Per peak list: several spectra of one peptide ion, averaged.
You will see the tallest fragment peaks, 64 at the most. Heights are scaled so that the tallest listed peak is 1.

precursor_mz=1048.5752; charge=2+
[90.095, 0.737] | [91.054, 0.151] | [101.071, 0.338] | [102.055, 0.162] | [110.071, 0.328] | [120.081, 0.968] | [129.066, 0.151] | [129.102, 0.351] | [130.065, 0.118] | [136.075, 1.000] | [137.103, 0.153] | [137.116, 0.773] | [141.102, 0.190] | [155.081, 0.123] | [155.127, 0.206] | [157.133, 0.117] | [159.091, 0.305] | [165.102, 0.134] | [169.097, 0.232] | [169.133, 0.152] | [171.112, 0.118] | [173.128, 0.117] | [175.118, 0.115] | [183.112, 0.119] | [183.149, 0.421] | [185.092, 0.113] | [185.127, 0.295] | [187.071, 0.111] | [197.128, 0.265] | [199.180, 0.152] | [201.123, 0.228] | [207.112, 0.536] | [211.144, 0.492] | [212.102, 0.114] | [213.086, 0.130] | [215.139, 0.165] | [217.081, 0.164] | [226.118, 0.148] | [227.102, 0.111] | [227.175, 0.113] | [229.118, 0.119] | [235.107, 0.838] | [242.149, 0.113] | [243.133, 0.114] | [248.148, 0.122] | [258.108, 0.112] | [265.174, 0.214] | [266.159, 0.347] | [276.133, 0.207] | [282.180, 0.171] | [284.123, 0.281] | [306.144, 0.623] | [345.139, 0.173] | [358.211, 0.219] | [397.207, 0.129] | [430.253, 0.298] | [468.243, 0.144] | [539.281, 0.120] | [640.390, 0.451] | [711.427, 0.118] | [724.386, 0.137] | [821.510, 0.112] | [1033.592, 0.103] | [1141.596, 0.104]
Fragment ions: 155.127: y1 +K(+8.01) | 430.253: y3 +FQ | 640.390: y5 +PL | 711.427: y6 +A | 235.107: b2 +AY | 306.144: b3 +A | 1141.596: b10 | 137.116: y1-H2O | 265.174: y2-H2O | 266.159: y2-NH3 | 207.112: a2 | 282.180: int(APL) | 345.139: int(SEQ) | 358.211: int(PLF) | 101.071: immonium Q | 102.055: immonium E | 120.081: immonium F | 136.075: immonium Y
Peptide call: AYALSEQLK(+8.01)EIMAPLFQK(+8.01)
Estimated confidence: probable, 90%
Matched intensity: 47%
Bonds covered: 7 of 17
Organism: Escherichia coli

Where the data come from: Sample organism: Escherichia coli. Spectra were acquired by HCD fragmentation.